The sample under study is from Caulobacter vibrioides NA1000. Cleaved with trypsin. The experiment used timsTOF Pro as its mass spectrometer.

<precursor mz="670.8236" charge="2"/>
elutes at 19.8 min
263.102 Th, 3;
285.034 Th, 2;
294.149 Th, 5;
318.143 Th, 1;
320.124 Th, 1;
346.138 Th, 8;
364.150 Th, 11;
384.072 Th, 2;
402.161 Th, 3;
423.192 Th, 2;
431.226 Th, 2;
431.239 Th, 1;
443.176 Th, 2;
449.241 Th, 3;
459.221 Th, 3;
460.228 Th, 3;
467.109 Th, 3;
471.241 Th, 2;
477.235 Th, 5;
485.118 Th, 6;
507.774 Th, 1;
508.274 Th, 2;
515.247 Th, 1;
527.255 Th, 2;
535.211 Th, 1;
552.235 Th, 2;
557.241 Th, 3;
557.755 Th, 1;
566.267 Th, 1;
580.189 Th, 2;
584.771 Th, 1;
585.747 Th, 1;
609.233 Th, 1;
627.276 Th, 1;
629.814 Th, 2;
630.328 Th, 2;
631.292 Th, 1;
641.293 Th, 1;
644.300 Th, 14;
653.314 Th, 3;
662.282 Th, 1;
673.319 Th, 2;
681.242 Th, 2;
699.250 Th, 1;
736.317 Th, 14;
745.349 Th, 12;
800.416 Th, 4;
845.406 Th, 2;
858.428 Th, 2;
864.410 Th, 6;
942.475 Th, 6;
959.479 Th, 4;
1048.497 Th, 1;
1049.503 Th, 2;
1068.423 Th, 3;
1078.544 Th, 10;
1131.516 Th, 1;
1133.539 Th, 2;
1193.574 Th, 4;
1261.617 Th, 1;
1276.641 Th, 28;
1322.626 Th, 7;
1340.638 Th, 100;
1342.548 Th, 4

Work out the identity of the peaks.
- 294.149: y2
- 423.192: y3
- 552.235: y4
- 736.317: y6
- 864.410: y7
- 1078.544: y9
- 1193.574: y10
- 263.102: b2
- 364.150: b3
- 477.235: b4
- 535.211: y4-NH3
- 800.416: y7-CH4SO
- 959.479: y8-H2O
- 346.138: b3-H2O
- 459.221: b4-H2O
- 515.247: b9-H2O^2
- 449.241: a4
- 1340.638: parent
- 443.176: int PSEE

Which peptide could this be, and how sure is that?
FDTIKPSEEM(+15.99)K [confident]

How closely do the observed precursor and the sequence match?
The calculated m/z equals 670.8238; accordingly, the error equals -0.2 ppm.